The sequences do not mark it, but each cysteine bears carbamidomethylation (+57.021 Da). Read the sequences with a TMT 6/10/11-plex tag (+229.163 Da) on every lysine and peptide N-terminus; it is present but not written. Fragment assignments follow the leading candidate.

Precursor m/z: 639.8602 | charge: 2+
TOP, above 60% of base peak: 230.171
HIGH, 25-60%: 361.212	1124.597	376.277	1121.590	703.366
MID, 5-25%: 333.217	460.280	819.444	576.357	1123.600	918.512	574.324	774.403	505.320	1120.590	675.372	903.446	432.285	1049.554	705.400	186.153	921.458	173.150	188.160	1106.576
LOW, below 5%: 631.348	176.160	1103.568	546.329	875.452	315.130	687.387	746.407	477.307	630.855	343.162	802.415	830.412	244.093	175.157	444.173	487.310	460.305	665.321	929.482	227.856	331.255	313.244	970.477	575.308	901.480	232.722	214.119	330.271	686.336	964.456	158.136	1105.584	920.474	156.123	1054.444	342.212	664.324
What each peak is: 214.119 (internal-VN), 230.171 (cleaved tag), 244.093 (internal-NE), 315.130 (internal-NEA), 333.217 (a1), 343.162 (internal-VNE), 361.212 (b1), 376.277 (y1), 432.285 (a2), 444.173 (internal-NEAE), 460.280 (b2), 487.310 (y2-H2O), 505.320 (y2), 546.329 (a3), 574.324 (b3), 576.357 (y3), 630.855 (precursor-H2O++), 631.348 (precursor-NH3++), 675.372 (a4), 686.336 (b4-NH3), 687.387 (y4-H2O), 703.366 (b4), 705.400 (y4), 746.407 (a5), 774.403 (b5), 802.415 (y5-NH3), 819.444 (y5), 875.452 (a6), 901.480 (y6-NH3), 903.446 (b6), 918.512 (y6)
Best hit: MVNEAEK
Match confidence: 99%
Precursor mass error: +0.3 ppm
Intensity explained: 71%
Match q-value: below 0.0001
Measured neutral mass: 1277.706 Da
Residues the ladder does not order: none

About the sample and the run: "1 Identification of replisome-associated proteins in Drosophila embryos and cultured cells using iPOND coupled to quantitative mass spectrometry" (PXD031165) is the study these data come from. The sample was obtained from Drosophila melanogaster. The sample: extract: iPOND streptavidin pull-down of EdU-labelled nascent chromatin; multiplexed conditions: EdU pulse and thymidine chase replicates. Protease used: trypsin. Which fragmentation method? HCD.